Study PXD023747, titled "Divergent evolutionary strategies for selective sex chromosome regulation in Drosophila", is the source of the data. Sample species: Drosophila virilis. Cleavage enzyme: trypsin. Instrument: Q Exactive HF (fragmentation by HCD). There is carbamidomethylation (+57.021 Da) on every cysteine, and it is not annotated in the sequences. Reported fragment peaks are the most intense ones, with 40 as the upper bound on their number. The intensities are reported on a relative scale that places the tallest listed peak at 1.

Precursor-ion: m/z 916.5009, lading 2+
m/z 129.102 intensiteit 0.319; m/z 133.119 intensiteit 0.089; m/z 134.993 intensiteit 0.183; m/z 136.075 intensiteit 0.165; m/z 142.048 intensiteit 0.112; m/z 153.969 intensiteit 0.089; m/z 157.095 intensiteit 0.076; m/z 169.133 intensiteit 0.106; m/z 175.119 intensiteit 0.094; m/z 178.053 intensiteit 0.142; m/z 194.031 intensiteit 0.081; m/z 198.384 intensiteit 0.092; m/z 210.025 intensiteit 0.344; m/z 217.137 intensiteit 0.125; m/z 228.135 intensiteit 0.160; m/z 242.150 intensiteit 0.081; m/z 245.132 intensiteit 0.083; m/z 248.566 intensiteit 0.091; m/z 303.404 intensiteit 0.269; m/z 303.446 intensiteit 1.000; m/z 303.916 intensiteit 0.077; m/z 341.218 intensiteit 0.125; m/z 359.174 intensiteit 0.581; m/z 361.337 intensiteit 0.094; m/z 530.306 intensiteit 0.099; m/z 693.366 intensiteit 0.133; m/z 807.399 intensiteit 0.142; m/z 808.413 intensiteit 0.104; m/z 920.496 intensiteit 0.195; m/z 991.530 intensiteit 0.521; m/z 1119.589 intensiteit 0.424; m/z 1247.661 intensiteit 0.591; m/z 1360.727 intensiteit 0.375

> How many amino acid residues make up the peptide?
Peptide length = 15 residues.

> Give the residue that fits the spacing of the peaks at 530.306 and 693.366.
The spacing of 163.060 matches tyrosine (Y), whose residue mass is 163.063.

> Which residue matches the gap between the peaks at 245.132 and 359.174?
The interval measures 114.042 and matches asparagine (N), residue mass 114.043.

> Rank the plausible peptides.
  IMNLLQQALNYNQLR (confidence 0.99)

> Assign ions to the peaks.
imm. Y at 136.075, y1 at 175.119, a2 at 217.137, int. NL at 228.135, int. LQ at 242.150, b2 at 245.132, int. NLL at 341.218, b3 at 359.174, y4 at 530.306, y5 at 693.366, y6 at 807.399, y7 at 920.496, y8 at 991.530, y9 at 1119.589, y10 at 1247.661, y11 at 1360.727